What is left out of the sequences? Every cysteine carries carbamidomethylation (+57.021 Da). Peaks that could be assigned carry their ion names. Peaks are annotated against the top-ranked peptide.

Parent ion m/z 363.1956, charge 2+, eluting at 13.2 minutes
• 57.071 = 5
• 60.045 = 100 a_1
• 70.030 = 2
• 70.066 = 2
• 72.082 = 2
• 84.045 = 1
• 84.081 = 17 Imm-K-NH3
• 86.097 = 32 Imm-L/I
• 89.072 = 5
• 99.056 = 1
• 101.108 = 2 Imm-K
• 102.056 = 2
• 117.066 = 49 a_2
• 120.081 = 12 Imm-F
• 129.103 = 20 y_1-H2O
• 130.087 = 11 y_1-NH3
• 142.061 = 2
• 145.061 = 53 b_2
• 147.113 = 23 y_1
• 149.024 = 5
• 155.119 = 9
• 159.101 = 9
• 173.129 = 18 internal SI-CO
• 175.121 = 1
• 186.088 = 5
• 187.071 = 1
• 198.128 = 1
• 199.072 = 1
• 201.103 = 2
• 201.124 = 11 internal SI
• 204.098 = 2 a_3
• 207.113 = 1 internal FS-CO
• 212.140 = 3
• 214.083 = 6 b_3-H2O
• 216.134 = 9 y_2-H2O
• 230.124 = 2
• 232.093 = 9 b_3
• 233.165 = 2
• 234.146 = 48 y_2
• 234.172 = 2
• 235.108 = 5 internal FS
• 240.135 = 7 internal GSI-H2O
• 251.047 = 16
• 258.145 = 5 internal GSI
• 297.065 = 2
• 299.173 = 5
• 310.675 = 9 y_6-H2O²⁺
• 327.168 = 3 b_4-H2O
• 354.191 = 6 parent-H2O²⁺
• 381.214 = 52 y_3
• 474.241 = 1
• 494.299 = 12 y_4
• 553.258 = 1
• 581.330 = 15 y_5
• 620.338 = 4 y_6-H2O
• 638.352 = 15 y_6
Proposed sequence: SGSIFSK [0.99]
Mods: none; Theoretical neutral mass: 724.3756 Da; Matched intensity: 86%; Bond coverage: 6 of 6; Protein match: Serine/threonine-protein kinase MARK2 (MARK2, Q7KZI7); Protein's organism: Homo sapiens; Neutral mass: 724.377 Da; Specificity: one end was not made by the enzyme

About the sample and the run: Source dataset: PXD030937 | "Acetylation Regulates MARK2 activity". Origin (species): Homo sapiens. The sample: strain: 293A; material: immunopurified MARK2 gel band from transfected cells; genotype: MARK2-K82R (kinase inactive) overexpression. Peptides were produced with trypsin as the protease. The instrument in this experiment was Q Exactive HF; ions were fragmented by HCD.